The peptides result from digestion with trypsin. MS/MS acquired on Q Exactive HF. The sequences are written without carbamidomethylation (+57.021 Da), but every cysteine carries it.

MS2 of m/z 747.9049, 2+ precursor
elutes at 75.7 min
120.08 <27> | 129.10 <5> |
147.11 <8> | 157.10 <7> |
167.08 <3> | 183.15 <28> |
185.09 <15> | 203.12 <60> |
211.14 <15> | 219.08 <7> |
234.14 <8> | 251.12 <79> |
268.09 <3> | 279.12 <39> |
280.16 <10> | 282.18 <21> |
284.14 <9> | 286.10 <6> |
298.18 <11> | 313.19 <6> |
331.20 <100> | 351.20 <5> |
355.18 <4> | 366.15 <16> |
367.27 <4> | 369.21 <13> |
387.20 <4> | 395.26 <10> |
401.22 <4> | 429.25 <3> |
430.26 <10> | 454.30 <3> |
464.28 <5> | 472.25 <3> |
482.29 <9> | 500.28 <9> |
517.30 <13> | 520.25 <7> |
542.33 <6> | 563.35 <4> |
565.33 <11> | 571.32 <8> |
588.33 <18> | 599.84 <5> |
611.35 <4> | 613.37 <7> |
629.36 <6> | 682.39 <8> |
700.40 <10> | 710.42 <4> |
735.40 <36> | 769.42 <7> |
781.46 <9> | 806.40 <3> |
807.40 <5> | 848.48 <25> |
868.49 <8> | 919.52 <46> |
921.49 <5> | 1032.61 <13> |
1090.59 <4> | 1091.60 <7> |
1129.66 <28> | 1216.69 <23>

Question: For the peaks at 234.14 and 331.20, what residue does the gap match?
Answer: A gap of 97.06 fits proline (P), residue mass 97.05.

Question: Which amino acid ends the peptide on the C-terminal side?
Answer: Lysine (K)

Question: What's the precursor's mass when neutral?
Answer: Result 1493.795 Da; calc: (m/z − 1.00728) × 2.

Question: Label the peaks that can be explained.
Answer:
120.08 F immonium
129.10 y1-H2O
147.11 y1
157.10 int SP-CO
167.08 int SP-H2O
183.15 int PI-CO
185.09 int SP
211.14 int PI
219.08 int MS
234.14 y2
251.12 a2
279.12 b2
280.16 int SPI-H2O
282.18 int PIA
298.18 int SPI
313.19 y3-H2O
331.20 y3
366.15 b3
369.21 int SPIA
395.26 int PIAL
430.26 y4
517.30 y5
542.33 int PIALF
565.33 y11^2
588.33 y6
599.84 y12-H2O^2
613.37 int PIALFA
735.40 y7
848.48 y8
919.52 y9
1032.61 y10
1129.66 y11
1216.69 y12

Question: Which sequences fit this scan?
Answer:
  FMSPIALFASVPSK	99%

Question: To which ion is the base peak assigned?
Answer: m/z 331.20 is identified as y3, representing the last 3 residues (PSK), charge 1+.

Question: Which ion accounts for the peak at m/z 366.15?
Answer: Ion: b3. m/z: 366.15. Corresponds to the first 3 residues (FMS), charge 1+.